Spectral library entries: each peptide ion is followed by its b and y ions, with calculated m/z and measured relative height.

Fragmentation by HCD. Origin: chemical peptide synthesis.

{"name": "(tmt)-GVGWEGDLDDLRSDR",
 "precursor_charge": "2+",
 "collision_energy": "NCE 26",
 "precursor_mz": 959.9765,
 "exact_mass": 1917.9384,
 "x": [1744.834,1273.590,1161.549,1158.563,1043.536,989.501,930.452,876.417,872.921,816.884,815.407,771.891,761.390,758.403,646.363,629.361,443.282,386.260,377.178,290.146,287.192,175.119],
 "rel": [9,34,8,46,2,38,93,2,100,3,7,2,57,25,52,10,4,8,6,2,3,100],
 "label": ["b14","b10","y10","b9","b8","y8","b7","y7","b14(2+)","y14(2+)","b13(2+)","b12(2+)","y6","b5","y5","b4","b3","b2","y3","y2","b1","y1"]}

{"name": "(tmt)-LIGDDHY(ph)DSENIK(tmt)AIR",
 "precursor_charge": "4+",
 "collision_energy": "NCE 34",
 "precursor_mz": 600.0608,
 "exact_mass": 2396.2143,
 "x": [971.449,880.473,827.911,784.827,759.382,743.414,741.708,727.806,704.013,685.663,680.334,663.284,647.968,637.867,628.961,628.387,619.768,590.619,580.353,562.255,552.277,536.837,513.360,472.316,456.338,440.740,415.295,359.240,358.753,343.254,288.203,175.119],
 "rel": [2,1,2,7,45,44,7,4,12,6,12,5,6,61,3,57,23,100,66,21,64,7,4,17,8,36,4,5,4,13,3,36],
 "label": ["y14(2+)","b6","y11(2+)","b11(2+)","y10(2+)","b5","b15(3+)","b10(2+)","b14(3+)","y15(3+)","b13(3+)","b9(2+)","y14(3+)","y9(2+)","y13(3+)","b4","b8(2+)","y12(3+)","y8(2+)","b7(2+)","y11(3+)","y7(2+)","b3","y6(2+)","b2","b6(2+)","y5(2+)","y3","y4(2+)","b1","y2","y1"]}

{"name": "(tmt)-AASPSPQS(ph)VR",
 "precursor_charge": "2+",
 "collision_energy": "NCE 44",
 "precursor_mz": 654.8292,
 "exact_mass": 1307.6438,
 "x": [868.473,643.361,459.276,372.244,301.207,274.187,175.119],
 "rel": [7,92,94,69,81,32,100],
 "label": ["b7","b5","b3","b2","b1","y2","y1"]}

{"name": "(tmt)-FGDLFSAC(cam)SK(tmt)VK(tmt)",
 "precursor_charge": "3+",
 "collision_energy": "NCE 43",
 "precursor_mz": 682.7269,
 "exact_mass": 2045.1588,
 "x": [1237.734,1214.571,1150.702,1127.539,1079.665,967.509,919.634,896.472,835.952,835.471,832.602,809.440,786.418,749.447,692.905,662.371,619.371,575.855,549.287,540.336,475.344,460.321,434.260,416.805,377.239,376.276],
 "rel": [7,3,4,3,5,6,6,9,7,6,3,12,6,9,5,26,9,6,100,8,24,6,9,4,18,50],
 "label": ["y7","b9","y6","b8","y5","b7","y4","b6","b11(2+)","y11(2+)","y3","b5","b10(2+)","y9(2+)","y8(2+)","b4","y7(2+)","y6(2+)","b3","y5(2+)","y2","y4(2+)","b2","y3(2+)","b1","y1"]}

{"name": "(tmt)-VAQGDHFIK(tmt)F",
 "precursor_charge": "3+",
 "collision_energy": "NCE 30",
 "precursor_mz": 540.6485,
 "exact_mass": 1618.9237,
 "x": [837.442,783.497,700.383,646.353,636.428,585.356,549.301,546.806,528.334,523.344,518.295,492.759,460.781,419.224,400.276,329.239],
 "rel": [5,22,41,1,46,3,10,1,4,53,1,38,14,100,4,5],
 "label": ["b6","y4","b5","y9(2+)","y3","b4","b8(2+)","y7(2+)","b3","y2","y6(2+)","b7(2+)","y5(2+)","b6(2+)","b2","b1"]}

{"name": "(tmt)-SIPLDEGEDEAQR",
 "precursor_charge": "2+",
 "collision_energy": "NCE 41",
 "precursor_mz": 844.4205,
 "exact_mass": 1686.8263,
 "x": [1371.639,1314.626,1258.555,1185.584,1161.502,1070.557,1048.418,941.514,933.391,884.493,804.348,755.450,747.327,640.423,618.284,527.339,503.257,430.286,374.215,317.202,303.178,175.119],
 "rel": [3,1,32,4,4,2,8,2,29,4,15,16,1,7,10,2,43,44,18,100,4,25],
 "label": ["y12","b10","y11","b9","y10","b8","y9","b7","y8","b6","y7","b5","y6","b4","y5","b3","y4","b2","y3","b1","y2","y1"]}

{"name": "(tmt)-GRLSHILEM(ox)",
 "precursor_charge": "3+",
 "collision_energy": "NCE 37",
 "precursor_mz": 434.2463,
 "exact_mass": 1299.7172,
 "x": [893.552,780.468,643.409,568.343,556.377,503.822,447.280,443.293,390.738,322.208,295.096,287.192,278.692,222.150,166.053],
 "rel": [1,30,10,3,1,12,42,2,100,10,2,1,2,4,33],
 "label": ["b6","b5","b4","b8(2+)","b3","b7(2+)","b6(2+)","b2","b5(2+)","b4(2+)","y2","b1","b3(2+)","b2(2+)","y1"]}

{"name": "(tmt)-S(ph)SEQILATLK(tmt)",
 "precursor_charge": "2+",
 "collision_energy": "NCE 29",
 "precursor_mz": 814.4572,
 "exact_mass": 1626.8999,
 "x": [1252.639,1231.746,1144.714,1038.507,1015.671,967.470,887.613,854.386,741.302,661.445,613.243,590.407,489.360,397.169,376.276],
 "rel": [4,26,8,17,25,25,26,41,34,71,29,68,44,51,100],
 "label": ["b9","y9","y8","b7","y7","b6","y6","b5","b4","y4","b3","y3","y2","b1","y1"]}

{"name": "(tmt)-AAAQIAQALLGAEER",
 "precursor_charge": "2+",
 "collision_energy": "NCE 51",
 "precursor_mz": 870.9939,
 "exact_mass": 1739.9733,
 "x": [1057.564,954.557,883.520,858.468,787.431,755.461,684.424,674.347,571.340,561.263,504.241,443.282,433.204,372.244,304.162,301.207,175.119],
 "rel": [1,1,5,2,2,16,24,4,100,5,3,63,2,79,29,91,54],
 "label": ["y10","b8","b7","y8","y7","b6","b5","y6","b4","y5","y4","b3","y3","b2","y2","b1","y1"]}

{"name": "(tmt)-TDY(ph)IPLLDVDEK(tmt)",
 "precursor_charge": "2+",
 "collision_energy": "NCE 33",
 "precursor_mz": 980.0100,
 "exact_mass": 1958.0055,
 "x": [1583.744,1513.775,1240.606,1157.661,1012.495,947.525,834.441,802.359,719.414,689.274,620.345,505.318,446.245,376.276,331.218],
 "rel": [15,11,19,100,18,29,28,67,44,35,14,76,46,69,12],
 "label": ["b11","y10","b8","y8","b6","y6","y5","b4","y4","b3","y3","y2","b2","y1","b1"]}

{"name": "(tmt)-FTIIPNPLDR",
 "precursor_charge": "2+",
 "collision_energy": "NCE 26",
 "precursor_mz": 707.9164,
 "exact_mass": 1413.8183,
 "x": [1240.714,1125.687,1038.594,937.547,915.550,824.462,711.378,704.454,591.370,500.283,478.286,377.239,290.146,175.119],
 "rel": [53,6,43,18,33,29,60,100,39,10,26,43,3,91],
 "label": ["b9","b8","y9","y8","b6","y7","y6","b4","b3","y4","b2","b1","y2","y1"]}

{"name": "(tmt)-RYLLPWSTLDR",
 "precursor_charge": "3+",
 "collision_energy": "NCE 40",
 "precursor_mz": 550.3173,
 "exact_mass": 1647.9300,
 "x": [1263.673,1246.715,1145.667,1100.610,1058.635,987.526,874.442,777.389,775.503,737.916,662.419,623.861,591.310,573.337,549.335,529.821,504.278,437.725,436.781,403.230,388.255,386.271,331.713,290.146,275.171,193.639,175.119],
 "rel": [4,2,1,3,2,6,75,59,27,8,28,5,75,12,10,13,17,7,37,9,23,17,34,7,32,27,100],
 "label": ["y10","b8","b7","y9","b6","y8","y7","y6","b4","b10(2+)","b3","b8(2+)","y5","b7(2+)","b2","b6(2+)","y4","y7(2+)","b5(2+)","y3","b4(2+)","b1","b3(2+)","y2","b2(2+)","b1(2+)","y1"]}

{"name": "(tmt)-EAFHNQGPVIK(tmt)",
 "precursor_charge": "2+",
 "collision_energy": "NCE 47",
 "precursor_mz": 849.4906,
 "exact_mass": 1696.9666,
 "x": [1013.500,984.604,828.420,742.502,714.377,685.481,605.314,577.318,507.254,489.360,430.250,414.714,376.276,359.213],
 "rel": [2,2,11,8,16,10,3,62,2,27,98,6,45,100],
 "label": ["b7","y7","b5","y5","b4","y4","b9(2+)","b3","b7(2+)","y2","b2","b5(2+)","y1","b1"]}

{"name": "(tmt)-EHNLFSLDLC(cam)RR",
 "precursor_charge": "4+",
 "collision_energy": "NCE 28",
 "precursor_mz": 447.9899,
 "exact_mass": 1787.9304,
 "x": [723.399,647.340,610.315,604.335,593.309,590.319,533.777,496.272,479.253,477.582,460.243,435.737,416.727,362.203,359.213,331.220,305.661,302.671,248.639,246.129,175.119],
 "rel": [4,18,22,3,2,37,100,55,3,1,80,1,11,16,31,7,90,67,31,1,23],
 "label": ["b4","y10(2+)","b3","y4","b8(2+)","y9(2+)","y8(2+)","b2","b6(2+)","y11(3+)","y7(2+)","b5(2+)","y6(2+)","b4(2+)","b1","y2","b3(2+)","y4(2+)","b2(2+)","y3(2+)","y1"]}